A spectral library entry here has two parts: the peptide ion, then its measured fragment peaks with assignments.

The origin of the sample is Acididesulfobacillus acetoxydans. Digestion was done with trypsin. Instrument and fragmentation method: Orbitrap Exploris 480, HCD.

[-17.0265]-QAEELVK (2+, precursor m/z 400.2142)
102.055  10.8 [imm. E],
129.103  74.8 [y1-H2O],
130.087  41.4 [y1-NH3],
141.103  22.4,
147.114  63.9 [y1],
154.098  10.6,
155.082  13.9 [a2],
157.098  10.0,
169.098  15.6,
175.120  8.9,
182.093  19.1,
183.077  6.9 [b2],
185.166  7.7,
201.125  3.7,
213.161  3.5,
228.173  3.5 [y2-H2O],
241.083  7.0,
246.182  19.8 [y2],
259.094  5.3,
274.189  17.9,
311.138  8.7,
312.120  6.6 [b3],
321.684  100.0,
359.269  9.9 [y3],
369.178  5.3,
440.179  61.0,
441.177  19.1,
470.299  4.1 [y4-H2O],
474.270  51.8,
488.311  8.5 [y4],
499.338  6.1,
525.269  15.4,
545.307  68.4,
553.264  77.8,
588.315  11.6,
599.339  6.1 [y5-H2O],
617.355  8.6 [y5],
624.338  4.9,
642.360  53.3,
652.332  14.5
ID confidence: 0.99

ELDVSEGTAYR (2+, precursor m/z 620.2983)
102.055  4.8 [a1],
110.071  3.4,
129.103  36.9,
147.113  4.6,
175.120  14.2 [y1],
185.165  4.9,
187.109  11.7 [int(VS)],
197.129  12.3,
213.160  5.9,
215.140  37.5 [a2],
225.125  14.1 [b2-H2O],
226.155  4.4,
240.137  7.3,
243.136  7.3 [b2],
244.167  26.9,
329.181  3.5,
340.152  24.7 [b3-H2O],
358.163  16.7 [b3],
409.218  3.6 [y3],
411.226  9.8,
505.255  5.5,
510.267  3.8 [y4],
526.251  3.4 [b5-H2O],
567.292  33.8 [y5],
568.288  5.7,
696.337  24.2 [y6],
762.914  4.4,
763.416  5.8,
765.356  7.0 [y7-H2O],
769.390  3.5,
774.380  3.8,
783.367  100.0 [y7],
812.493  8.9,
882.437  21.0 [y8],
883.429  6.0,
911.547  4.0,
982.604  8.5,
997.464  48.6 [y9],
1013.474  12.8,
1112.545  6.9
ID confidence: 0.99

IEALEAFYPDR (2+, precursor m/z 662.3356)
102.056  21.8 [imm. E],
104.054  18.1,
110.072  16.0,
120.081  22.9 [imm. F],
129.103  59.5,
130.087  10.3,
136.077  21.8 [imm. Y],
147.114  9.7,
161.076  11.5,
175.121  13.8 [y1],
187.073  9.4,
215.141  16.7 [a2],
243.136  15.1 [b2],
244.095  35.7,
314.174  16.8 [b3],
343.212  22.9,
375.137  8.8,
387.202  8.9 [y3],
458.239  20.2,
559.288  27.6,
609.340  32.0,
672.371  18.1,
722.427  41.7,
729.392  100.0,
738.911  8.8,
757.376  13.5,
761.426  10.2,
768.378  16.0 [y6],
816.401  21.7,
821.493  32.7,
828.458  43.6,
897.417  11.6 [y7],
915.458  15.2,
950.531  40.6,
951.556  10.1,
1044.510  43.2,
1066.561  8.5,
1081.553  23.6,
1138.601  11.5,
1157.599  9.1
ID confidence: 0.99